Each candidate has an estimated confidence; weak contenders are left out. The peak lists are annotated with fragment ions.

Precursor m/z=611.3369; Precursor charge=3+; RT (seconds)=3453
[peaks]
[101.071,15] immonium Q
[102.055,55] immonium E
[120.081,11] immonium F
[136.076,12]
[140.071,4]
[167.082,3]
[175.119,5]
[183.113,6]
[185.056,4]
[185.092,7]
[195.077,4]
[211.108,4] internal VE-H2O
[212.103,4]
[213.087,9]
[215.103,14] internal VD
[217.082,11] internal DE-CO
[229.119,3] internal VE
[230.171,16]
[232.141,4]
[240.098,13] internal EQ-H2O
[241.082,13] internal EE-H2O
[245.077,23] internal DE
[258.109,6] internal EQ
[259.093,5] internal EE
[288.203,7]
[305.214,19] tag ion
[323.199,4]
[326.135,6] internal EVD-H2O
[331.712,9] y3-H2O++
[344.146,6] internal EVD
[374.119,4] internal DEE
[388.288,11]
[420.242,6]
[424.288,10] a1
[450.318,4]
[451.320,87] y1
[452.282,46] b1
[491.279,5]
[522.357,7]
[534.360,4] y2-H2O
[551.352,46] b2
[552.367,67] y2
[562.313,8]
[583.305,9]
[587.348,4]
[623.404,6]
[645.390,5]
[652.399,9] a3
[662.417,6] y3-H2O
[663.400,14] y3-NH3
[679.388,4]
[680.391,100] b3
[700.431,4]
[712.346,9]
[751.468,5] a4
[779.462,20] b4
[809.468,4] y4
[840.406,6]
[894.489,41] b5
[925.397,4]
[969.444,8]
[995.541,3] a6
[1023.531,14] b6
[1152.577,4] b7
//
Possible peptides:
  (+304.21)-FVEVDEEQTK(+304.21) (99%)
Formula: C69[13C]14H132N14[15N]4O27
Theoretical neutral mass: 1830.9860 Da
Explained intensity: 78%
Bonds covered: 9 of 9
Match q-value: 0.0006
Observed mass: 1830.989 Da
Order not shown by the fragments: none

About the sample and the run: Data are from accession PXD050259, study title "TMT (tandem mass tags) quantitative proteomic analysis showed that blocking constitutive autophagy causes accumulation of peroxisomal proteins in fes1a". Origin (species): Arabidopsis thaliana. Recorded for this sample: material: seedlings; medium: MS solid medium. The proteins were cleaved with trypsin. Mass spectrometer Q Exactive HF, fragmentation HCD.